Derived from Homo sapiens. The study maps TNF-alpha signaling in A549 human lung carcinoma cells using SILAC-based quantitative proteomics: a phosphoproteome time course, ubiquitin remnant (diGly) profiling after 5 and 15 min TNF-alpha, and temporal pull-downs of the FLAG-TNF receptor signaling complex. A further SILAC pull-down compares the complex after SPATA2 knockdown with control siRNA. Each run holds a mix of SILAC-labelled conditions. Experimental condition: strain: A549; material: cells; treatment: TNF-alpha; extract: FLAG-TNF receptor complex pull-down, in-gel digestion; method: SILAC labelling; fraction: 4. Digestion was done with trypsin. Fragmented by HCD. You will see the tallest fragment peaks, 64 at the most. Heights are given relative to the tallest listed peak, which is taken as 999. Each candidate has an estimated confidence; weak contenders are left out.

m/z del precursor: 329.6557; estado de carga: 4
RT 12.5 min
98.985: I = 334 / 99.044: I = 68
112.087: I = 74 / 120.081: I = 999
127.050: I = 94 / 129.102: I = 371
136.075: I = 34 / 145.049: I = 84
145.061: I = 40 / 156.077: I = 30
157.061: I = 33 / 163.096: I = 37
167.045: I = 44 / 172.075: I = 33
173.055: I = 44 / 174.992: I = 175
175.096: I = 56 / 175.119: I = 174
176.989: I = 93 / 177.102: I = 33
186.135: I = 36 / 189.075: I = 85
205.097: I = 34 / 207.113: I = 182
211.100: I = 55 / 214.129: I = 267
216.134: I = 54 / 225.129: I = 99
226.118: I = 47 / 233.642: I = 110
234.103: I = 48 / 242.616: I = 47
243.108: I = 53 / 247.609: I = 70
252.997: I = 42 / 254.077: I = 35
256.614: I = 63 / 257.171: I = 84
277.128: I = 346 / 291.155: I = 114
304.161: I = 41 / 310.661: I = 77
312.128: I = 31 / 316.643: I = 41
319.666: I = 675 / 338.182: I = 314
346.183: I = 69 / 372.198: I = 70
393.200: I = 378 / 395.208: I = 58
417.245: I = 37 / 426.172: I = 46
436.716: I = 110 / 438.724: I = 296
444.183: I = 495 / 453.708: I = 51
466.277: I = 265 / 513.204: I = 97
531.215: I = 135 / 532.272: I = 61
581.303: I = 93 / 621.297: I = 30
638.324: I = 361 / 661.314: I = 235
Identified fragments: y1 +R (175.119) | y2 +Y (338.182) | y3 +K (466.277) | y3^2+ (233.642) | y4 +D (581.303) | y4^2+ (291.155) | y5 +G (638.324) | y5^2+ (319.666) | y6^2+ +F (393.200) | y7^2+ +S (436.716) | b2 +RG (214.129) | b4 +DD (444.183) | b5 +S (531.215) | y3-NH3^2+ (225.129) | y5-NH3 (621.297) | y5-H2O^2+ (310.661) | b3-NH3 (312.128) | b3-H2O^2+ (156.077) | b4-H2O (426.172) | b5-H2O (513.204) | a2 (186.135) | int(GD-CO) (145.061) | int(GD) (173.055) | int(FG-CO) (177.102) | int(FG) (205.097) | immonium R-NH3 (112.087) | immonium F (120.081) | immonium Y (136.075)
Match: RGDDSFGDKYR
Conf.: 0.99
Elemental formula: C55H82N18O20
Matched intensity: 59%
Cleavages seen: 8 of 10
Source protein: Eukaryotic translation initiation factor 4B (EIF4B, P23588)
Residues: 215-225
Species: Homo sapiens
Residues the ladder does not order: R1-G2